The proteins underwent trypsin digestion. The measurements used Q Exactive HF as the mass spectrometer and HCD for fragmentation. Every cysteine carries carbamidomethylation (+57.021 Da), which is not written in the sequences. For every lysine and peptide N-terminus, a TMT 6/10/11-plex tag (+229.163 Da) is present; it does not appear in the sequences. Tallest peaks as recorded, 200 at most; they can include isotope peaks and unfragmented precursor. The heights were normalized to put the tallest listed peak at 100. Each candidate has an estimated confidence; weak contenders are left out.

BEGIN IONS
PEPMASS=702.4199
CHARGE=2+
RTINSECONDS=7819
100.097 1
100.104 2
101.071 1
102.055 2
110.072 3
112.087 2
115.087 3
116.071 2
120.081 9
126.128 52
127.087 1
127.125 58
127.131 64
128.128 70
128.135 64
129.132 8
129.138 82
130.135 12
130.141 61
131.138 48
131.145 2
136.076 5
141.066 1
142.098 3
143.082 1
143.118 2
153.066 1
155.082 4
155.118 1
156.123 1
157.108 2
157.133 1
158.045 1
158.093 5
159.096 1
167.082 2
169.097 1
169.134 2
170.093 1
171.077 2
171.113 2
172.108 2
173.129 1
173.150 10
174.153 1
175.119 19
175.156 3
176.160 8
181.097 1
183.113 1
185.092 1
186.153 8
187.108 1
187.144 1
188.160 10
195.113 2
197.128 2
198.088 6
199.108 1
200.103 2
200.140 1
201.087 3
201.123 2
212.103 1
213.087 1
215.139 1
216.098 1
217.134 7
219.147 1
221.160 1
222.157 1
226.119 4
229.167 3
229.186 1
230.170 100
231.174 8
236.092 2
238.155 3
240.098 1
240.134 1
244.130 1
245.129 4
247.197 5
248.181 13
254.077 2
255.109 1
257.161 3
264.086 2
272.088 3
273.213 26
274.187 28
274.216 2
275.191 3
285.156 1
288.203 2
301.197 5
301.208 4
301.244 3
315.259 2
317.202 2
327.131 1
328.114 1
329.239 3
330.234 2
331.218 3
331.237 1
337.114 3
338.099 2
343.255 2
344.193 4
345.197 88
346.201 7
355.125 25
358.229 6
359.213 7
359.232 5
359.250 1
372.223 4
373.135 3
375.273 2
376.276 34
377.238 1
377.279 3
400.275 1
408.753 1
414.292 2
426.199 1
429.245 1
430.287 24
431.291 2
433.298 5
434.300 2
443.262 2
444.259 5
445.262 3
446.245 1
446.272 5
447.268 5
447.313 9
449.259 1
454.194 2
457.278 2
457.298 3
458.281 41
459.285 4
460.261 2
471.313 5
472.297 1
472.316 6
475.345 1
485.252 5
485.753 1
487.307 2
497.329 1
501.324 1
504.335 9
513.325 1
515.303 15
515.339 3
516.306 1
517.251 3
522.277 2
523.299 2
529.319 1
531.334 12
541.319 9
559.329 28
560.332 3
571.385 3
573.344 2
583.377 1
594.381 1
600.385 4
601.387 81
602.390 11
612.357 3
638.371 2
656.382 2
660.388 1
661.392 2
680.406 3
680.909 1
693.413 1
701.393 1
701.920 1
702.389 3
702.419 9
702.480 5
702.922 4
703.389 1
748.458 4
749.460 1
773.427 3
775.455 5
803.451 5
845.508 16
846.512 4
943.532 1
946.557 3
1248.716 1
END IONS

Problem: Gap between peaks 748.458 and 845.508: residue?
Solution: The separation is 97.050, consistent with proline (P) at residue mass 97.053.

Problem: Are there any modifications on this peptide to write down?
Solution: No, there is none to report.

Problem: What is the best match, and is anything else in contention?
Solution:
1. DLTPFPGAK (almost certain)

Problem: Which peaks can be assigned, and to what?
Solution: y1 = 376.276 | y2 = 447.313 | y3 = 504.335 | y4 = 601.387 | y4(2+) = 301.197 | y5 = 748.458 | y6 = 845.508 | y7 = 946.557 | b1 = 345.197 | b2 = 458.281 | b3 = 559.329 | b4 = 656.382 | b5 = 803.451 | y1-17 = 359.250 | y3-17 = 487.307 | y4-18 = 583.377 | b3-18 = 541.319 | b4-18 = 638.371 | a1 = 317.202 | a2 = 430.287 | a3 = 531.334 | a5 = 775.455 | p-18(2+) = 693.413 | p(2+) = 702.419 | internal PG-28 = 127.087 | internal PG = 155.082 | internal TP-28 = 171.113 | internal TP-18 = 181.097 | internal LT-28 = 187.144 | internal LT-18 = 197.128 | internal TP = 199.108 | internal LT = 215.139 | internal PF-28 = 217.134 | internal PGA = 226.119 | internal PF = 245.129 | immonium F = 120.081 | intact tag = 230.170 | reporter = 126.128 | reporter = 127.125 | reporter = 127.131 | reporter = 128.128 | reporter = 128.135 | reporter = 129.132 | reporter = 129.138 | reporter = 130.135 | reporter = 130.141 | reporter = 131.138 | reporter = 131.145 | intact tag iso1 = 231.174 | b1 iso1 = 346.201 | y1 iso1 = 377.279 | a2 iso1 = 431.291 | b2 iso1 = 459.285 | b3 iso1 = 560.332 | y4 iso1 = 602.390 | p(2+) iso1 = 702.922 | y5 iso1 = 749.460 | y6 iso1 = 846.512